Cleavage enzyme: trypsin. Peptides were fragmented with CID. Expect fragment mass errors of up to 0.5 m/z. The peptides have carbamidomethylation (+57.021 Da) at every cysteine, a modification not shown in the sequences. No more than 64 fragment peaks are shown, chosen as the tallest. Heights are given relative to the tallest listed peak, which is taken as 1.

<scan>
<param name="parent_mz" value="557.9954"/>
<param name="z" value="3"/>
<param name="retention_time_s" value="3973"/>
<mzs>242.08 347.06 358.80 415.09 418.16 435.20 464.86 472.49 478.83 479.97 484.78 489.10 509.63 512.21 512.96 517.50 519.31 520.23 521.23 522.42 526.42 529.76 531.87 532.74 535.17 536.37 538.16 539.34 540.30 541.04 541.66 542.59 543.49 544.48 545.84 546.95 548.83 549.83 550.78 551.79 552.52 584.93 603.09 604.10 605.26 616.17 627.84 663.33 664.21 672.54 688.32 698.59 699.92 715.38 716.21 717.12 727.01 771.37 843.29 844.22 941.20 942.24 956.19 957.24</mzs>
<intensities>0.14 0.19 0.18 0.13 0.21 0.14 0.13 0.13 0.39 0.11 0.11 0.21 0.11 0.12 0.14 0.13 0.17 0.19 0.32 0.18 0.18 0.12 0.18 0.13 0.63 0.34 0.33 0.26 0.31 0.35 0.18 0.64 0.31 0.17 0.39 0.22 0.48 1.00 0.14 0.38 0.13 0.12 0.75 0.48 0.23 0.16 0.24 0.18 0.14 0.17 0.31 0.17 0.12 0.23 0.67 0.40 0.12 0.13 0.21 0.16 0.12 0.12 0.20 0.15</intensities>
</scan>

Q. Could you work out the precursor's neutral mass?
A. Computed: 1670.964 Da. Method: (m/z − 1.00728) × 3.

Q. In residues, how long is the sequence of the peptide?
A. Its length is 15 residues.

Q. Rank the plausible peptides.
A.
#1 LKPEFIDIINAATVK [near certain, 99%]

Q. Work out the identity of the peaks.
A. 242.08 -> b2+; 347.06 -> y3+; 358.80 -> y7++; 415.09 -> y8++; 418.16 -> y4+; 478.83 -> b8++; 489.10 -> y5+; 535.17 -> b9++; 551.79 -> prec-H2O+++; 603.09 -> y6+; 627.84 -> b11++; 663.33 -> b12++; 716.21 -> y7+ or y13++; 843.29 -> b7+

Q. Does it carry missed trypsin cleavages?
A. Zero missed sites.

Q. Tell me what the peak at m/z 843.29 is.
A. m/z 843.29 is assigned as b7+, that is, the first 7 residues (LKPEFID), charge 1+.

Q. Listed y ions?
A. y3, y4, y5, y6, y7 and y8.

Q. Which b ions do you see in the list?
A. b2, b7, b8, b9, b11 and b12.